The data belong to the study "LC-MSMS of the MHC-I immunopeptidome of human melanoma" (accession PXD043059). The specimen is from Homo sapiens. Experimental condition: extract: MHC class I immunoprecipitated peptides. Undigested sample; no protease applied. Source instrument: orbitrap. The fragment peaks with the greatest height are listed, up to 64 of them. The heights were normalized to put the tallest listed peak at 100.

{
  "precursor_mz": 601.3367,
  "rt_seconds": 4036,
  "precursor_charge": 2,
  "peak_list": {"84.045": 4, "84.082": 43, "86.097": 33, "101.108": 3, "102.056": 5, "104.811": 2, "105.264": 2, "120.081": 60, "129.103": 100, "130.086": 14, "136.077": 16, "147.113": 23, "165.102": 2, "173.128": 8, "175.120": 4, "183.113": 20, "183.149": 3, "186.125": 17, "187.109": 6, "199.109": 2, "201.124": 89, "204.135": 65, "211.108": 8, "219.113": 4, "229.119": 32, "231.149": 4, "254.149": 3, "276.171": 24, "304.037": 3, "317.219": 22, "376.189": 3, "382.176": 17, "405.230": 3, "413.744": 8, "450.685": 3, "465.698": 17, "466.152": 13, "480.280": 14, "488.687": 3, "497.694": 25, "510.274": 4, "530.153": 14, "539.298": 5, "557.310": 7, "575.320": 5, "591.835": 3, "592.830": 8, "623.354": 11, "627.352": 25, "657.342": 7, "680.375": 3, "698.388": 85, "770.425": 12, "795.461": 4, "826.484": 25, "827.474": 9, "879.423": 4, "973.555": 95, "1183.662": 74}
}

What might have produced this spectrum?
{"EVFKAFYLGK": "99%"}

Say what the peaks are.
84.045 = E-H2O immonium | 84.082 = K-NH3 immonium | 86.097 = L/I immonium | 101.108 = K immonium | 102.056 = a1 | 120.081 = F immonium | 129.103 = y1-H2O | 130.086 = y1-NH3 | 136.077 = Y immonium | 147.113 = y1 | 186.125 = y2-H2O | 187.109 = y2-NH3 | 201.124 = a2 | 204.135 = y2 | 211.108 = b2-H2O | 219.113 = int. AF | 229.119 = b2 | 276.171 = int. FK | 317.219 = y3 | 376.189 = b3 | 382.176 = int. AFY | 405.230 = y7-NH3^2 | 413.744 = y7^2 | 480.280 = y4 | 510.274 = int. KAFY | 557.310 = b5-H2O | 575.320 = b5 | 627.352 = y5 | 698.388 = y6 | 826.484 = y7 | 973.555 = y8

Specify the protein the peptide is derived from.
Cullin-4A (CUL4A, Q13619), residues 552 to 561.

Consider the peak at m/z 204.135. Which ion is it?
The peak at m/z 204.135 belongs to y2, i.e. the last 2 residues (GK), charge 1+.

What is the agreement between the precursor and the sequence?
Calculation gives m/z 601.3344, hence an error of +3.8 ppm.

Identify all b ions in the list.
b2, b3 and b5.